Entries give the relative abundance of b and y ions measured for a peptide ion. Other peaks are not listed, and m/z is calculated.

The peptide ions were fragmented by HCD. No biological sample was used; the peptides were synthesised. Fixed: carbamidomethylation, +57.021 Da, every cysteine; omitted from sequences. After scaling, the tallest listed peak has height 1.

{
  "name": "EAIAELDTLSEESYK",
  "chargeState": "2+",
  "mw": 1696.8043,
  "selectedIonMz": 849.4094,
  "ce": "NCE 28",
  "moz": [147.113,201.087,310.176,314.171,385.208,397.208,514.251,526.251,627.335,655.293,692.828,742.325,749.370,843.409,855.409,956.457,1071.484,1184.568,1313.611,1384.648,1497.732],
  "rel_int": [0.050,1.000,0.070,0.650,0.190,0.170,0.240,0.130,0.070,0.120,0.010,0.470,0.040,0.050,0.200,0.320,0.760,0.650,0.450,0.560,0.040],
  "ion": ["y(1)","b(2)","y(2)","b(3)","b(4)","y(3)","b(5)","y(4)","b(6)","y(5)","y(12) 2+","y(6)","y(13) 2+","b(8)","y(7)","y(8)","y(9)","y(10)","y(11)","y(12)","y(13)"]
}

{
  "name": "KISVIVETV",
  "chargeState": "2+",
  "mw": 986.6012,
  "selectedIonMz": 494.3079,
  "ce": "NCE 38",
  "moz": [118.086,219.134,242.186,329.218,348.177,428.287,541.371,640.439,769.482,870.529],
  "rel_int": [0.750,1.000,0.090,0.080,0.010,0.290,0.520,0.260,0.090,0.020],
  "ion": ["y(1)","y(2)","b(2)","b(3)","y(3)","b(4)","b(5)","b(6)","b(7)","b(8)"]
}

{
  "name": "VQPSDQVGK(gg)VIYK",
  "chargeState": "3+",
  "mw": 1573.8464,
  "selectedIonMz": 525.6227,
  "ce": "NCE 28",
  "moz": [147.113,228.134,310.176,411.248,423.260,522.329,527.246,582.325,625.841,655.305,674.367,764.466,821.488,920.556,1048.615,1163.642,1250.674],
  "rel_int": [0.030,0.220,0.070,0.020,0.030,0.030,0.060,0.010,0.030,0.030,1.000,0.010,0.160,0.040,0.010,0.020,0.020],
  "ion": ["y(1)","b(2)","y(2)","y(6) 2+","y(3)","y(4)","b(5)","y(9) 2+","y(10) 2+","b(6)","y(11) 2+","y(5)","y(6)","y(7)","y(8)","y(9)","y(10)"]
}

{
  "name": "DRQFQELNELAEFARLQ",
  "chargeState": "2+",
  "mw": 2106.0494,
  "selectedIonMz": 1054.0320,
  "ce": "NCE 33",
  "moz": [147.076,260.160,272.135,400.194,416.262,487.299,547.262,580.770,634.367,672.831,675.321,737.352,763.410,804.363,834.447,917.448,918.468,924.455,947.531,980.997,996.518,1076.573,1160.533,1190.616,1273.617,1303.700,1344.654,1473.697],
  "rel_int": [0.100,0.080,0.100,0.020,0.070,0.020,0.020,0.040,0.150,0.030,0.040,0.020,0.060,0.080,0.070,0.030,0.020,0.330,0.120,0.150,1.000,0.030,0.070,0.060,0.020,0.060,0.020,0.040],
  "ion": ["y(1)","y(2)","b(2)","b(3)","y(3)","y(4)","b(4)","b(9) 2+","y(5)","b(11) 2+","b(5)","b(12) 2+","y(6)","b(6)","y(7)","b(7)","y(15) 2+","b(15) 2+","y(8)","b(16) 2+","y(16) 2+","y(9)","b(9)","y(10)","b(10)","y(11)","b(11)","b(12)"]
}

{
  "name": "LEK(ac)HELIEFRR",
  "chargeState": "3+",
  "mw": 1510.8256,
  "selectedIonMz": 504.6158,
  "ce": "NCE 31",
  "moz": [175.119,239.648,243.134,304.169,340.174,360.711,413.239,417.253,478.288,481.775,550.298,607.331,635.357,669.364,679.341,699.878,720.415,792.425,833.499,962.542,1034.552],
  "rel_int": [0.120,0.200,0.100,0.010,0.010,0.020,0.070,0.100,0.050,0.270,0.800,0.030,1.000,0.010,0.050,0.830,0.020,0.050,0.030,0.020,0.010],
  "ion": ["y(1)","y(3) 2+","b(2)","y(4) 2+","b(5) 2+","y(5) 2+","b(3)","y(6) 2+","y(3)","y(7) 2+","b(4)","y(4)","y(9) 2+","b(10) 2+","b(5)","y(10) 2+","y(5)","b(6)","y(6)","y(7)","b(8)"]
}

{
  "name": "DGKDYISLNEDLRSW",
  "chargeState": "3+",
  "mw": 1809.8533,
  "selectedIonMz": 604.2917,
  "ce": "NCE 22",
  "moz": [205.097,290.124,292.129,301.151,338.674,346.666,390.182,403.196,416.178,446.724,448.230,460.217,503.746,516.759,560.275,561.314,568.267,579.241,616.817,625.780,676.341,682.322,692.325,760.373,779.357,803.889,805.384,819.910,848.420,892.441,919.427,1006.484,1032.511,1119.543],
  "rel_int": [0.400,0.010,0.440,0.050,0.020,0.060,0.260,0.080,0.130,0.090,0.560,0.560,0.190,0.260,0.200,0.700,0.280,0.460,0.030,0.060,1.000,0.010,0.880,0.290,0.880,0.180,0.700,0.010,0.020,0.340,0.980,0.090,0.070,0.080],
  "ion": ["y(1)","b(5) 2+","y(2)","b(3)","y(5) 2+","b(6) 2+","b(7) 2+","y(6) 2+","b(4)","b(8) 2+","y(3)","y(7) 2+","b(9) 2+","y(8) 2+","y(9) 2+","y(4)","b(10) 2+","b(5)","y(10) 2+","b(11) 2+","y(5)","b(12) 2+","b(6)","b(13) 2+","b(7)","b(14) 2+","y(6)","y(13) 2+","y(14) 2+","b(8)","y(7)","b(9)","y(8)","y(9)"]
}

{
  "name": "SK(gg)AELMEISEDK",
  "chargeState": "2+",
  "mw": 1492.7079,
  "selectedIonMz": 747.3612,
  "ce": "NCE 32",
  "moz": [147.113,262.140,330.177,391.182,401.214,478.214,530.257,591.298,643.341,703.845,720.341,774.381,851.382,903.424,964.466,1016.508,1093.508,1164.545],
  "rel_int": [0.130,0.220,0.220,0.070,0.210,0.460,0.060,0.240,0.050,0.040,0.200,0.050,0.330,0.050,0.320,0.040,0.400,1.000],
  "ion": ["y(1)","y(2)","b(2)","y(3)","b(3)","y(4)","b(4)","y(5)","b(5)","y(11) 2+","y(6)","b(6)","y(7)","b(7)","y(8)","b(8)","y(9)","y(10)"]
}

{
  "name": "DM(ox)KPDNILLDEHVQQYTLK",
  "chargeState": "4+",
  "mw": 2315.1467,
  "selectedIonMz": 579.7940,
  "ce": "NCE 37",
  "moz": [147.113,260.197,263.070,302.126,359.147,361.245,391.165,415.689,508.780,524.308,573.301,603.244,630.815,652.366,687.357,717.287,743.899,780.425,830.371,879.493,943.455,1016.552,1145.595,1260.622],
  "rel_int": [0.860,0.520,0.420,0.050,0.080,0.360,0.140,0.060,0.530,0.350,0.270,0.220,0.490,0.280,0.850,1.000,0.500,0.720,0.420,0.700,0.050,0.240,0.080,0.160],
  "ion": ["y(1)","y(2)","b(2)","b(5) 2+","b(6) 2+","y(3)","b(3)","b(7) 2+","y(8) 2+","y(4)","y(9) 2+","b(5)","y(10) 2+","y(5)","y(11) 2+","b(6)","y(12) 2+","y(6)","b(7)","y(7)","b(8)","y(8)","y(9)","y(10)"]
}

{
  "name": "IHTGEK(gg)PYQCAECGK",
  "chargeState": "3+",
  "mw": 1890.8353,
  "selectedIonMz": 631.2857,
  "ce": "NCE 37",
  "moz": [147.113,204.134,251.150,352.198,364.165,390.704,409.219,439.230,493.208,520.762,538.262,556.729,564.245,677.798,724.275,764.846,780.400,852.334,1015.397,1112.450],
  "rel_int": [0.080,0.210,1.000,0.180,0.630,0.020,0.030,0.020,0.220,0.020,0.160,0.070,0.370,0.040,0.610,0.020,0.120,0.230,0.180,0.520],
  "ion": ["y(1)","y(2)","b(2)","b(3)","y(3)","b(6) 2+","b(4)","b(7) 2+","y(4)","b(8) 2+","b(5)","y(9) 2+","y(5)","y(10) 2+","y(6)","b(12) 2+","b(6)","y(7)","y(8)","y(9)"]
}

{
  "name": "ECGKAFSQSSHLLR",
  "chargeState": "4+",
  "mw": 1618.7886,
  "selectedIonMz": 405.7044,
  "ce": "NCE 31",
  "moz": [175.119,269.677,288.203,313.193,356.709,401.287,420.738,425.239,444.246,464.254,497.589,537.788,538.346,573.307,625.378,712.410,840.469,927.501],
  "rel_int": [0.340,0.450,0.310,0.150,0.470,0.720,0.130,0.110,0.250,0.770,0.100,0.300,0.330,0.320,0.380,1.000,0.140,0.250],
  "ion": ["y(1)","y(4) 2+","y(2)","y(5) 2+","y(6) 2+","y(3)","y(7) 2+","y(11) 3+","y(12) 3+","y(8) 2+","y(13) 3+","y(9) 2+","y(4)","y(10) 2+","y(5)","y(6)","y(7)","y(8)"]
}

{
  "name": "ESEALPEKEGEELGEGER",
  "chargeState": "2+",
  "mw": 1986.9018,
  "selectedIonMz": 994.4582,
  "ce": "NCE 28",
  "moz": [175.119,346.124,361.183,417.162,530.246,547.247,660.331,729.839,786.381,789.374,821.900,886.421,975.438,1104.480,1232.575,1458.671],
  "rel_int": [0.050,0.130,0.120,0.310,0.180,0.050,0.050,1.000,0.250,0.100,0.200,0.050,0.200,0.200,0.060,0.940],
  "ion": ["y(1)","b(3)","y(3)","b(4)","b(5)","y(5)","y(6)","y(13) 2+","y(14) 2+","y(7)","y(15) 2+","y(16) 2+","y(9)","y(10)","y(11)","y(13)"]
}

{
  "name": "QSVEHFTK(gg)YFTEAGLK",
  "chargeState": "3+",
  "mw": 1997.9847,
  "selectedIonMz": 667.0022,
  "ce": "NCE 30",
  "moz": [147.113,216.098,260.197,317.218,388.255,517.298,581.268,585.811,618.346,636.335,709.869,765.414,778.399,829.384,842.920,892.454,928.477,935.970,1170.615,1271.663],
  "rel_int": [0.210,0.080,0.070,0.130,0.280,0.190,0.070,0.110,0.700,0.140,0.070,1.000,0.140,0.280,0.090,0.240,0.720,0.220,0.070,0.070],
  "ion": ["y(1)","b(2)","y(2)","y(3)","y(4)","y(5)","b(5)","y(9) 2+","y(6)","y(10) 2+","y(11) 2+","y(7)","y(12) 2+","b(7)","y(13) 2+","y(14) 2+","y(8)","y(15) 2+","y(9)","y(10)"]
}

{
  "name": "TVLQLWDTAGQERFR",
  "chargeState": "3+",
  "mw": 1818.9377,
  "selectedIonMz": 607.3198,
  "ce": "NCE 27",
  "moz": [201.123,314.207,442.266,482.752,540.265,555.350,633.305,689.847,753.876,810.418],
  "rel_int": [0.290,0.050,0.040,0.100,0.090,0.020,0.400,0.560,0.420,1.000],
  "ion": ["b(2)","b(3)","b(4)","y(8) 2+","y(9) 2+","b(5)","y(10) 2+","y(11) 2+","y(12) 2+","y(13) 2+"]
}

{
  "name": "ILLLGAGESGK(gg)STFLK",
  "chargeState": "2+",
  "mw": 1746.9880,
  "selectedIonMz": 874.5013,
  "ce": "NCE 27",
  "moz": [147.113,227.175,260.197,340.259,407.265,453.344,508.313,510.365,581.402,584.304,595.345,619.822,638.424,648.333,704.875,761.417,767.466,817.959,837.483,894.504,981.536,1110.579,1153.658,1167.600,1238.638,1295.659,1408.743,1488.806,1521.827,1601.890],
  "rel_int": [0.060,0.590,0.060,0.620,0.050,0.080,0.050,0.040,0.090,0.020,0.100,0.040,0.020,0.180,0.440,0.490,0.050,0.110,0.030,0.150,0.300,0.120,0.020,0.600,0.270,1.000,0.310,0.020,0.110,0.020],
  "ion": ["y(1)","b(2)","y(2)","b(3)","y(3)","b(4)","y(4)","b(5)","b(6)","y(10) 2+","y(5)","y(11) 2+","b(7)","y(12) 2+","y(13) 2+","y(14) 2+","b(8)","y(15) 2+","y(6)","y(7)","y(8)","y(9)","b(11)","y(10)","y(11)","y(12)","y(13)","b(14)","y(14)","b(15)"]
}